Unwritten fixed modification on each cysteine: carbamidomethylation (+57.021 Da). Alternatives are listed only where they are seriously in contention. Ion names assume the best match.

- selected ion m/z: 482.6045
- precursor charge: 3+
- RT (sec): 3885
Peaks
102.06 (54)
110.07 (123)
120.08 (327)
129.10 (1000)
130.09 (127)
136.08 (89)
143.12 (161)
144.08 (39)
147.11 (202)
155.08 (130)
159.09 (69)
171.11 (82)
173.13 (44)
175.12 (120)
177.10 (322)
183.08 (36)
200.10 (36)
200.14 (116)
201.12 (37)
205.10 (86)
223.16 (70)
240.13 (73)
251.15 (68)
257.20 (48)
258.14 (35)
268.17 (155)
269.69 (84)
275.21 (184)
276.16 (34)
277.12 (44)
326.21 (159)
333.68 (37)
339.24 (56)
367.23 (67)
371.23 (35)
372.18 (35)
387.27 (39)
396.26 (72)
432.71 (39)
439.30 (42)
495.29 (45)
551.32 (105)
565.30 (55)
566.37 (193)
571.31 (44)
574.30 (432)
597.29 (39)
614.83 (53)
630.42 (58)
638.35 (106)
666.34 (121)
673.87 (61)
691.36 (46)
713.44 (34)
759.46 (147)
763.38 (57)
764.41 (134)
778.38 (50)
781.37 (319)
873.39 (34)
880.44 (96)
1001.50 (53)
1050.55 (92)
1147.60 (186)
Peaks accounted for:
- 102.06: Imm-E
- 120.08: Imm-F
- 129.10: y1-H2O
- 130.09: y1-NH3
- 143.12: a2
- 147.11: y1
- 155.08: PG internal
- 171.11: b2
- 200.14: AK internal
- 240.13: EK-H2O internal
- 257.20: y2-H2O
- 258.14: EK internal
- 268.17: PGL internal
- 275.21: y2
- 276.16: y4++
- 277.12: FE internal
- 333.68: y5++
- 367.23: PGLV internal
- 396.26: b4
- 551.32: y4
- 565.30: y10-H2O++
- 566.37: b6
- 574.30: y10++
- 597.29: PGLVDD internal
- 638.35: y11++
- 666.34: y5
- 673.87: y12++
- 781.37: y6
- 880.44: y7
- 1050.55: y9
- 1147.60: y10
Best hit: VAKPGLVDDFEKK
Est. probability: 0.99
Monoisotopic mass: 1444.7926 Da; Bonds covered: 10 of 12; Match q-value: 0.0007; Residues the ladder does not order: G5-L6, F10-E11

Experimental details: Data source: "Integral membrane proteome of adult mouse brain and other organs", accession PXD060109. This one is from Mus musculus. Recorded for this sample: genotype: wild type; material: kidney; extract: integral membrane fraction (carbonate-extracted); time: adult. Digestion was done with trypsin.